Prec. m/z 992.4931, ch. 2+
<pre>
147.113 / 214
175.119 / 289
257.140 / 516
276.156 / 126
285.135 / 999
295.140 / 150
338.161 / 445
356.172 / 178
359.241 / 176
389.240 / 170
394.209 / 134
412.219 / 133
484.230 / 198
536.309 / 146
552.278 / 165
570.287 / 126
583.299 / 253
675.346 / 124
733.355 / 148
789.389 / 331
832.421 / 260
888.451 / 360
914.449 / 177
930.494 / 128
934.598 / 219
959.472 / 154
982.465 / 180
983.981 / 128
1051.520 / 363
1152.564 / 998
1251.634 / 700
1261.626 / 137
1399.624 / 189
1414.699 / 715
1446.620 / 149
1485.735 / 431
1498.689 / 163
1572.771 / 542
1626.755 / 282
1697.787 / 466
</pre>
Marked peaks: y10 (1152.564) | y12 (1414.699) | y11 (1251.634) | y14 (1572.771) | y13 (1485.735) | y9 (1051.520) | y8 (888.451) | y7 (789.389) | y1 (175.119) | b9 (832.421) | y17^2 (914.449) | y3 (359.241) | b7-18 (552.278) | b8 (733.355) | b5-18 (394.209) | b5 (412.219) | prec-17^2 (983.981) | b7 (570.287) | y6 (675.346)
Peptide: VGPSASAYVTYVNNSDALR, probability 0.99
Molecular formula: C86H134N24O30
Calculated mass: 1982.9698 Da
Intensity explained: 54%
Backbone bonds with an ion: 12 of 18

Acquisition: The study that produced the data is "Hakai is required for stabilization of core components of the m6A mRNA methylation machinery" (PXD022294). The analysed material came from Drosophila melanogaster. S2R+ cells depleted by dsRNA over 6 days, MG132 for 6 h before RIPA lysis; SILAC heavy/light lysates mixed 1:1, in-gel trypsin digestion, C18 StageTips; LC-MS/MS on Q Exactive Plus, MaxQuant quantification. Conditions of this sample: strain: S2R+; material: cells; genotype: control knockdown (lacZ dsRNA). The peptides come from proteins digested with trypsin. For these measurements the instrument was Q Exactive Plus and fragmentation was done by HCD.